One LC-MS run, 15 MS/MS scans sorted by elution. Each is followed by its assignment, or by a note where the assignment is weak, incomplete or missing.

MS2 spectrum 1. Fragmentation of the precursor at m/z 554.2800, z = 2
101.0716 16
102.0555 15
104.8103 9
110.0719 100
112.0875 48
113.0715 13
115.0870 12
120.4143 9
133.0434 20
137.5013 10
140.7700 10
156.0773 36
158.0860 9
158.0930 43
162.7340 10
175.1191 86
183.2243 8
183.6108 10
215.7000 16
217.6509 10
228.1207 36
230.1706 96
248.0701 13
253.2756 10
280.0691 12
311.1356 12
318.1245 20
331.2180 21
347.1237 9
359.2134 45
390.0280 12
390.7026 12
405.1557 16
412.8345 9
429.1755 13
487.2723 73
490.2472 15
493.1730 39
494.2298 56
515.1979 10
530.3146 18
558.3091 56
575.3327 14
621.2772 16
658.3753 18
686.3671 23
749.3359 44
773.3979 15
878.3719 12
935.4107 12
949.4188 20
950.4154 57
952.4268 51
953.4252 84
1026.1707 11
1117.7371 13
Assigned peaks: 175.1191 -> y1; 621.2772 -> y5; 749.3359 -> y6; 359.2134 -> b1; 487.2723 -> b2; 558.3091 -> b3; 686.3671 -> b4; 773.3979 -> b5; 158.0930 -> y1-NH3; 318.1245 -> y2-NH3; 405.1557 -> y3-NH3; 331.2180 -> a1; 530.3146 -> a3; 658.3753 -> a4; 101.0716 -> Q immonium; 102.0555 -> E immonium; 112.0875 -> R-NH3 immonium; 133.0434 -> C(cam) immonium; 230.1706 -> tag ion
Suggested sequence: (tmt)-EQAQSC(cam)R (0.90)
Precursor error: +10.2 ppm
Taxon: Mus musculus
Neutral mass: 1106.545 Da

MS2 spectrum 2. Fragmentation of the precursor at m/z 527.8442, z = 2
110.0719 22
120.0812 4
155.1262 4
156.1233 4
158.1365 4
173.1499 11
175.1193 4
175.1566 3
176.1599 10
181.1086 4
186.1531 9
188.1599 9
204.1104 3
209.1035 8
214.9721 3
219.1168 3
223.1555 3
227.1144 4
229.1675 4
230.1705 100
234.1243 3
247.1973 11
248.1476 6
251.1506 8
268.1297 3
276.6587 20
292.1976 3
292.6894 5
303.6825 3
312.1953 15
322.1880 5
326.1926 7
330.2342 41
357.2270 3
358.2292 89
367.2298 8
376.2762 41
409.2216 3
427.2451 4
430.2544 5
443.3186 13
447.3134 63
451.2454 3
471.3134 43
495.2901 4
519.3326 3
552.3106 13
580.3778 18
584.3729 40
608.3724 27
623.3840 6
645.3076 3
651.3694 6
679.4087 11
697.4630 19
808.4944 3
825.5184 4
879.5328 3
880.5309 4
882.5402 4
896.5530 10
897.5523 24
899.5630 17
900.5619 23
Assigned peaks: nothing assigned
Suggested sequence: none found
Neutral mass: 1053.674 Da

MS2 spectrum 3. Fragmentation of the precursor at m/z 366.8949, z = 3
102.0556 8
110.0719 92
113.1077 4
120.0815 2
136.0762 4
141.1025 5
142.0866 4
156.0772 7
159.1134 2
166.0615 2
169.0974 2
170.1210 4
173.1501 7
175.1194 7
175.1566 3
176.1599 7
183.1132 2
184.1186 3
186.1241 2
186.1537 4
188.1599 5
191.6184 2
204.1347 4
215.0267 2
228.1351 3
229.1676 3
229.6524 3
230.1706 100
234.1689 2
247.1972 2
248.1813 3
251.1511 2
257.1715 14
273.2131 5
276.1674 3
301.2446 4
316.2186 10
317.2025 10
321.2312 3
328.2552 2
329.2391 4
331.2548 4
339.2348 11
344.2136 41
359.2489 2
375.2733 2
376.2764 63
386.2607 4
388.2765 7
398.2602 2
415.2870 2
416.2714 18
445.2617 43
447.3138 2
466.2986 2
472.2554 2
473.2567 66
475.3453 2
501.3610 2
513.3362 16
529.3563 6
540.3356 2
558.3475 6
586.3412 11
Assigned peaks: nothing assigned
Suggested sequence: none found
Neutral mass: 1097.663 Da

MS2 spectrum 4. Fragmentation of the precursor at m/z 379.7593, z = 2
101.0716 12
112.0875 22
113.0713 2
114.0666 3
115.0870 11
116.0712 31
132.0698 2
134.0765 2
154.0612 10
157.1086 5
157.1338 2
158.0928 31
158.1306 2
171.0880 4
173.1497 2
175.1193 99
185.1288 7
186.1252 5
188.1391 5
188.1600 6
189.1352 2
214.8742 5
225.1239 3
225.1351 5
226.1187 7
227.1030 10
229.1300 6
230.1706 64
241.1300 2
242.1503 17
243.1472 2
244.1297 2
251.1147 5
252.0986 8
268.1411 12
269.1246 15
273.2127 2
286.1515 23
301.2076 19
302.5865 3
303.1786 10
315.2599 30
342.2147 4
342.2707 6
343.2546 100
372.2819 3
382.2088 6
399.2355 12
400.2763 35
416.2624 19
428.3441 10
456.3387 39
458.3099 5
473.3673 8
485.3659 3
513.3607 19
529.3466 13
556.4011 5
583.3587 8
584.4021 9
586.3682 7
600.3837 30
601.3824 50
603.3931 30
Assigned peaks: nothing assigned
Suggested sequence: no peptide assigned
Neutral mass: 757.504 Da

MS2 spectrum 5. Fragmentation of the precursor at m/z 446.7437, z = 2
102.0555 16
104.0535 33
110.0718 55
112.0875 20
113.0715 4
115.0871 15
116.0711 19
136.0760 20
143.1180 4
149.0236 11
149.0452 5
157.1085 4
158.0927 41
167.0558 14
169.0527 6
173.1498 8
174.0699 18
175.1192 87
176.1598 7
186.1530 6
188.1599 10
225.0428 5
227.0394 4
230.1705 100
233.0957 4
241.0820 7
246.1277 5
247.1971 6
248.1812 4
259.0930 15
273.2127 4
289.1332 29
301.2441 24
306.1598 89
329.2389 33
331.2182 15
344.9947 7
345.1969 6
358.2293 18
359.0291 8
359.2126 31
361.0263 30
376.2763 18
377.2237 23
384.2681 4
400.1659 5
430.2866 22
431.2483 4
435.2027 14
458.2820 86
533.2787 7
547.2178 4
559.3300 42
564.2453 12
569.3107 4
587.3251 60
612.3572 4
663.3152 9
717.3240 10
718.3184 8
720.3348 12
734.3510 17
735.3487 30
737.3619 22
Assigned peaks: nothing assigned
Suggested sequence: unassigned
Neutral mass: 891.473 Da

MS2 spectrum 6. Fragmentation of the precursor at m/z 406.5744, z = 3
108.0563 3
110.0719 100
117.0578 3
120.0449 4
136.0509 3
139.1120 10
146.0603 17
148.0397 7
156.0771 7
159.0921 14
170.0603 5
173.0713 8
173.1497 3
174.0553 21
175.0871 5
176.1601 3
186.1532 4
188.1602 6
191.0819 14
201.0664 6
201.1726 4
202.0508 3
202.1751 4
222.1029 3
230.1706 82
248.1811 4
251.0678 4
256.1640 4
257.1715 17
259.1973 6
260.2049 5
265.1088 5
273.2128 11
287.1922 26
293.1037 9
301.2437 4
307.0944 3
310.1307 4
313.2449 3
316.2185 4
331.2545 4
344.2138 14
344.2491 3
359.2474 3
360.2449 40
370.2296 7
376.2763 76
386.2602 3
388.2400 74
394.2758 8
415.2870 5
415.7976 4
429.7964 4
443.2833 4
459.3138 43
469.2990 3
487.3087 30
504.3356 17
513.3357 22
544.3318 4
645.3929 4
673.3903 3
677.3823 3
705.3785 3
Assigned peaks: nothing assigned
Suggested sequence: unassigned
Neutral mass: 1216.701 Da

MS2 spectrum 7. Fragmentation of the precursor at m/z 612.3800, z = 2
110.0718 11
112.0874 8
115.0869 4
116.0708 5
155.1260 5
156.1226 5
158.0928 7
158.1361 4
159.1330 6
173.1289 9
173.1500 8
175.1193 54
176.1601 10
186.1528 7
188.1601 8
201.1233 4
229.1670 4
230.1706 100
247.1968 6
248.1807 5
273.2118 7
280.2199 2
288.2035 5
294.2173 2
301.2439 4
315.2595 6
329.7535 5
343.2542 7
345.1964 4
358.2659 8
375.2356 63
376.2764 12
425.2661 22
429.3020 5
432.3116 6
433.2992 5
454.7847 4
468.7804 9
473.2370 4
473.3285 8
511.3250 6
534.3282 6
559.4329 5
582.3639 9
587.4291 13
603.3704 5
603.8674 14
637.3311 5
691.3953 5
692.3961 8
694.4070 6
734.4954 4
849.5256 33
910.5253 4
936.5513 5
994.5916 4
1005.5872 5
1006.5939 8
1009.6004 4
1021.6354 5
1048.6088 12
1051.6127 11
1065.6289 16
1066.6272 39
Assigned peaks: nothing assigned
Suggested sequence: no peptide assigned
Neutral mass: 1222.745 Da

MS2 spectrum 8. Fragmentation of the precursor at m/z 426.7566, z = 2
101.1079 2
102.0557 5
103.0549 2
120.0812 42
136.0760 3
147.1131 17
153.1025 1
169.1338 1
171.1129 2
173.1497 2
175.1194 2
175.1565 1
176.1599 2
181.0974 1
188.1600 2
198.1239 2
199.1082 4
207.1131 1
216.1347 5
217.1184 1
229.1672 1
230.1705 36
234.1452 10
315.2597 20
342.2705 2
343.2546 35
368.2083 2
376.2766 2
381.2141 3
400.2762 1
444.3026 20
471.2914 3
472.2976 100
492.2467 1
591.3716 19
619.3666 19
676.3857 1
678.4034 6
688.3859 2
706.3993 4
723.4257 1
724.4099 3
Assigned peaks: nothing assigned
Suggested sequence: unidentified
Neutral mass: 851.499 Da

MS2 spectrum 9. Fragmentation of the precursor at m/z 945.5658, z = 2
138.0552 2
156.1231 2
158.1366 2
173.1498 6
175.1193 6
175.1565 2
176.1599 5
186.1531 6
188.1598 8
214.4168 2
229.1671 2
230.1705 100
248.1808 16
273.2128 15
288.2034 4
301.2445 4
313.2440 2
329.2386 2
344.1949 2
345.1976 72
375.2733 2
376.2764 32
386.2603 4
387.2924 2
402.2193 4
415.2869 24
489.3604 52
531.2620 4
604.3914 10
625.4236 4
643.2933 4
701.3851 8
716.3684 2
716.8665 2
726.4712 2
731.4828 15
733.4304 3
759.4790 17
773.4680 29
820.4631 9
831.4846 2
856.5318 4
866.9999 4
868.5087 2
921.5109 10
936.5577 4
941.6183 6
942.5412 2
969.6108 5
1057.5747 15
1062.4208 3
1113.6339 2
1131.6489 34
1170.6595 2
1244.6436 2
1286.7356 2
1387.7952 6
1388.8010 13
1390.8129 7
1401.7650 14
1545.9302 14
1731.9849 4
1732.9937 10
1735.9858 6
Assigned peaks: nothing assigned
Suggested sequence: unassigned
Neutral mass: 1889.117 Da

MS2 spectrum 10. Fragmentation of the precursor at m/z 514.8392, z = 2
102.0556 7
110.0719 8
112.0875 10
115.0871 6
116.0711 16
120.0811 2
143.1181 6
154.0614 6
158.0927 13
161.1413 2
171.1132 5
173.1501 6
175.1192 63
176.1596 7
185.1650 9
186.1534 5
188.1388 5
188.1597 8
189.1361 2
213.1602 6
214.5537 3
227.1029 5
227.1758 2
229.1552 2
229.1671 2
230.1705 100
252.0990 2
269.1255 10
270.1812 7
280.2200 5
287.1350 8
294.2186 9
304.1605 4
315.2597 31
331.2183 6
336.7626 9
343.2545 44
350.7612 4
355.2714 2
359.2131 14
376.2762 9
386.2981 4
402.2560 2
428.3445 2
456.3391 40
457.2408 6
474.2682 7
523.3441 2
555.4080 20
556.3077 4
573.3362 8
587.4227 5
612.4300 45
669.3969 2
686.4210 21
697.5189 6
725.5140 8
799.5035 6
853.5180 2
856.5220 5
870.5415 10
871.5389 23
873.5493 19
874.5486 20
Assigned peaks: nothing assigned
Suggested sequence: none found
Neutral mass: 1027.664 Da

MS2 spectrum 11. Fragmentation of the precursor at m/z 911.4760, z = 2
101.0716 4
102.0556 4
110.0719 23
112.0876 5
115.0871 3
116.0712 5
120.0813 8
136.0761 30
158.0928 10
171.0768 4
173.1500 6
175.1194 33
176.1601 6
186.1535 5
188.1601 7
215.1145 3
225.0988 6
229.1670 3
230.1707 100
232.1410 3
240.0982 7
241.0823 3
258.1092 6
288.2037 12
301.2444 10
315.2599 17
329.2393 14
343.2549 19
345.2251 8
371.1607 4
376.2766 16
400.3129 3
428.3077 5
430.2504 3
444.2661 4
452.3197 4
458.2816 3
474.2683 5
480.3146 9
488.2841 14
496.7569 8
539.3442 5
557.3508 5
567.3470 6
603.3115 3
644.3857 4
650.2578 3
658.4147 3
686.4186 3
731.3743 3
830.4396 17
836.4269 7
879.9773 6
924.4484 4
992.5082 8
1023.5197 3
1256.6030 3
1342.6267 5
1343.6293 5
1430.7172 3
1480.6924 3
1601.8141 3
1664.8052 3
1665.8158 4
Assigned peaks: 175.1194 -> y1; 232.1410 -> y2; 345.2251 -> y3; 474.2683 -> y4; 603.3115 -> y5; 731.3743 -> y6; 830.4396 -> y7; 1342.6267 -> y11; 343.2549 -> b1; 480.3146 -> b2; 567.3470 -> b3; 992.5082 -> b6; 496.7569 -> b6^2; 158.0928 -> y1-NH3; 215.1145 -> y2-NH3; 315.2599 -> a1; 452.3197 -> a2; 225.0988 -> internal-HS; 240.0982 -> internal-QE-H2O; 258.1092 -> internal-QE; 101.0716 -> Q immonium; 102.0556 -> E immonium; 110.0719 -> H immonium; 112.0876 -> R-NH3 immonium; 120.0813 -> F immonium; 136.0761 -> Y immonium; 230.1707 -> tag ion; 1343.6293 -> y11 M+1
Suggested sequence: (tmt)-LHSFYDVQEEIGR (0.99)
Precursor error: +6.3 ppm
Taxon: Mus musculus
Neutral mass: 1820.937 Da

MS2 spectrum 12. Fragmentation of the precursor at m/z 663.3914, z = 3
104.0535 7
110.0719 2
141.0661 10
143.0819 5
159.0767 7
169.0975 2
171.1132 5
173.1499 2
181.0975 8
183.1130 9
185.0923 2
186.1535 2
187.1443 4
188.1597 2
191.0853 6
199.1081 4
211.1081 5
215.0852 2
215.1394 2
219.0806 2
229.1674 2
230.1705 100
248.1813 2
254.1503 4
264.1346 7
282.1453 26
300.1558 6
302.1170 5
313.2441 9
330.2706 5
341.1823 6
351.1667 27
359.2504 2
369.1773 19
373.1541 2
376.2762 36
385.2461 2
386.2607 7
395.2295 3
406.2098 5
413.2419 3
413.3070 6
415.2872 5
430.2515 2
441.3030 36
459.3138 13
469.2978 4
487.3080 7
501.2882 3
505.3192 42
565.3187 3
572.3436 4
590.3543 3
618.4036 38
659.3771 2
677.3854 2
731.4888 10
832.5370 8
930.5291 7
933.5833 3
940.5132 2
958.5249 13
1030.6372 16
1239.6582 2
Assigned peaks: nothing assigned
Suggested sequence: no reliable match
Neutral mass: 1987.152 Da

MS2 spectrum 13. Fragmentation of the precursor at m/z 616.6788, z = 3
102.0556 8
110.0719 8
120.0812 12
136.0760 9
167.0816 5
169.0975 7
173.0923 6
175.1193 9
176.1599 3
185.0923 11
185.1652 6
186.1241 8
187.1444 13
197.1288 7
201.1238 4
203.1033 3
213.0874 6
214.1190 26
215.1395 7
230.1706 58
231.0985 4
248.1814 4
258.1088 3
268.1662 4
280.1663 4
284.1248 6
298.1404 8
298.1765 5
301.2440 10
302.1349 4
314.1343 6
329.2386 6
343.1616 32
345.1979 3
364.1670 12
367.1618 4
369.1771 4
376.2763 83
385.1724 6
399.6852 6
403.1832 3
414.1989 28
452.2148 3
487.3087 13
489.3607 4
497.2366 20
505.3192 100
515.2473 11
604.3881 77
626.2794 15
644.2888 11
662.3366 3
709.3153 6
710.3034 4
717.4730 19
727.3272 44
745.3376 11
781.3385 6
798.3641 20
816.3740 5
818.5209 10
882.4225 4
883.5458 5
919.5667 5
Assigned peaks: 626.2794 -> b5; 727.3272 -> b6; 364.1670 -> b6^2; 798.3641 -> b7; 399.6852 -> b7^2; 717.4730 -> y4-H2O; 709.3153 -> b6-H2O; 710.3034 -> b6-NH3; 781.3385 -> b7-NH3; 120.0812 -> F immonium
Suggested sequence: (ac)-EPSNRTAVSEFVLK(tmt) (0.45)
Neutral mass: 1847.015 Da

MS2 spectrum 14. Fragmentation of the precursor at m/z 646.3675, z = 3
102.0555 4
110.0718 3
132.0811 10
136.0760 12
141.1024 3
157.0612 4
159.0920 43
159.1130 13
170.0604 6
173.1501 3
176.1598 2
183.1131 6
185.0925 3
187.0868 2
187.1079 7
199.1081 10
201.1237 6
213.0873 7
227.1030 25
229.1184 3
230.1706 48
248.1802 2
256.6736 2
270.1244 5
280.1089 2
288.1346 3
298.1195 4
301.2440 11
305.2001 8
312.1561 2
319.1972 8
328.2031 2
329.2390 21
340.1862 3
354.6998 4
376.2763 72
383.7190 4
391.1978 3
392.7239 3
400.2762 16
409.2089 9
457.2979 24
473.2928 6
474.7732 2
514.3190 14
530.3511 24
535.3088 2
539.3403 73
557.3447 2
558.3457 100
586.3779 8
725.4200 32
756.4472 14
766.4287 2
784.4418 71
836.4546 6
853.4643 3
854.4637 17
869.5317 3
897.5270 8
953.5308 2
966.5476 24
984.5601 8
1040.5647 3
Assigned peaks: 376.2763 -> y1; 539.3403 -> y2; 725.4200 -> y3; 854.4637 -> y4; 953.5308 -> y5; 1040.5647 -> y6; 329.2390 -> b1; 400.2762 -> b2; 457.2979 -> b3; 558.3457 -> b4; 784.4418 -> b6; 897.5270 -> b7; 984.5601 -> b8; 354.6998 -> y3-NH3^2; 836.4546 -> y4-H2O; 766.4287 -> b6-H2O; 966.5476 -> b8-H2O; 301.2440 -> a1; 530.3511 -> a4; 756.4472 -> a6; 869.5317 -> a7; 159.1130 -> internal-SV-CO; 183.1131 -> internal-LS-H2O; 187.1079 -> internal-SV; 199.1081 -> internal-TP; 201.1237 -> internal-LS; 227.1030 -> internal-PE; 229.1184 -> internal-VE; 340.1862 -> internal-PEL; 102.0555 -> E immonium; 136.0760 -> Y immonium; 159.0920 -> W immonium; 230.1706 -> tag ion
Suggested sequence: (tmt)-VAGTPELSVEWYK(tmt) (0.99)
Precursor error: +4.9 ppm
Taxon: Mus musculus
Neutral mass: 1936.081 Da

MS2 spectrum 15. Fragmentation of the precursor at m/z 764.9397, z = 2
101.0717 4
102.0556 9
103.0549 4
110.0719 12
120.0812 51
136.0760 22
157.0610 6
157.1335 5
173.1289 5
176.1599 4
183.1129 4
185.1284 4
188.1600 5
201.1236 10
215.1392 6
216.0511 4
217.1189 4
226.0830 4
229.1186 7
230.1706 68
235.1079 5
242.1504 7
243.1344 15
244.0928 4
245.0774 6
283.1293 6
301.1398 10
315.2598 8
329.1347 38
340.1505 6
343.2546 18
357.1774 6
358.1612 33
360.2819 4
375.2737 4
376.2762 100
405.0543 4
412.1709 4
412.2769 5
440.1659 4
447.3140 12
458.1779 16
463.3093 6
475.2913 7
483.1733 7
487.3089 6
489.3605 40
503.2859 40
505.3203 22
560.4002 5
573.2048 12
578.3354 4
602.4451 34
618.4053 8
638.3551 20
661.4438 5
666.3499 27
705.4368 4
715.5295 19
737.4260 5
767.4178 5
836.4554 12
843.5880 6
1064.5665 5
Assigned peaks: nothing assigned
Suggested sequence: not identified
Neutral mass: 1527.865 Da

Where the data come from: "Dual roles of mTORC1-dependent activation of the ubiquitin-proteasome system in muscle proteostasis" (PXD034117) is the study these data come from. Sample source (organism): Mus musculus. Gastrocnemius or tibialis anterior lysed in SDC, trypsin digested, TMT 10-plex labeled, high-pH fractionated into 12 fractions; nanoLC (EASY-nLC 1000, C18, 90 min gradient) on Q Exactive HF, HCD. Sample details: material: skeletal muscle. The enzyme used for digestion was trypsin. The measurements were made on Q Exactive HF.